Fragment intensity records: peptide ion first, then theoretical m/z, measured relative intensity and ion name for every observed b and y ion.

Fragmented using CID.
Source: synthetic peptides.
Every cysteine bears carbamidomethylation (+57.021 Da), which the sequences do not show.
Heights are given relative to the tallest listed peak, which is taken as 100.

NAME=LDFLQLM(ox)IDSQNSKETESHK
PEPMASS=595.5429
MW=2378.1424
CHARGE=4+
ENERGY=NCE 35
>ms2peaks
945.947 9.5 y(16)^2
881.917 11.9 y(15)^2
877.449 14.3 b(7)
825.375 31.0 y(14)^2
756.027 42.9 y(19)^3
751.858 100.0 y(13)^2
745.020 2.4 b(19)^3
730.337 19.1 y(6)
695.316 73.8 y(12)^2
668.662 40.5 y(17)^3
637.802 31.0 y(11)^2
630.967 40.5 y(16)^3
617.329 21.4 b(5)
588.281 57.2 y(15)^3
550.586 38.1 y(14)^3
530.257 2.4 y(9)^2
501.574 14.3 y(13)^3
489.271 16.7 b(4)
463.880 7.1 y(12)^3
429.719 4.8 y(7)^2
425.537 4.8 y(11)^3
376.187 16.7 b(3)
229.118 16.7 b(2)
201.103 4.8 y(5)^3
$$$$

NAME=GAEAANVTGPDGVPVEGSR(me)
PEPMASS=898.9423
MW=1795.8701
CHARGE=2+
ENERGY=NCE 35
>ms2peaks
1608.750 4.0 b(18)
1468.739 1.0 y(15)
1464.697 5.0 b(16)
1397.702 5.0 y(14)
1335.654 2.0 b(15)
1283.659 10.0 y(13)
1184.591 71.0 y(12)
1139.533 41.0 b(13)
1083.543 50.0 y(11)
1040.464 3.0 b(12)
1026.521 30.0 y(10)
983.443 6.0 b(11)
929.469 3.0 y(9)
870.432 8.0 y(18)^2
868.416 13.0 b(10)
834.913 4.0 y(17)^2
814.442 15.0 y(8)
771.363 18.0 b(9)
770.392 2.0 y(16)^2
757.420 5.0 y(7)
734.873 3.0 y(15)^2
714.342 17.0 b(8)
699.355 5.0 y(14)^2
658.352 100.0 y(6)
642.333 1.0 y(13)^2
613.294 18.0 b(7)
592.799 1.0 y(12)^2
514.226 3.0 b(6)
462.231 4.0 y(4)
400.183 3.0 b(5)
333.188 3.0 y(3)
$$$$

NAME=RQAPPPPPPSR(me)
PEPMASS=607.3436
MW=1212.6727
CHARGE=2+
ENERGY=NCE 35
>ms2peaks
1057.579 35.0 y(10)
1025.553 65.0 b(10)
938.521 3.0 b(9)
929.520 23.0 y(9)
858.483 100.0 y(8)
841.468 7.0 b(8)
761.430 19.0 y(7)
744.415 25.0 b(7)
664.378 14.0 y(6)
647.362 28.0 b(6)
567.325 35.0 y(5)
550.310 36.0 b(5)
529.293 6.0 y(10)^2
513.280 8.0 b(10)^2
470.272 14.0 y(4)
469.764 13.0 b(9)^2
465.264 2.0 y(9)^2
453.257 21.0 b(4)
429.745 31.0 y(8)^2
421.238 15.0 b(8)^2
381.219 7.0 y(7)^2
373.219 6.0 y(3)
372.711 20.0 b(7)^2
356.204 63.0 b(3)
332.692 11.0 y(6)^2
324.185 23.0 b(6)^2
285.167 12.0 b(2)
284.166 4.0 y(5)^2
276.167 29.0 y(2)
189.135 22.0 y(1)
$$$$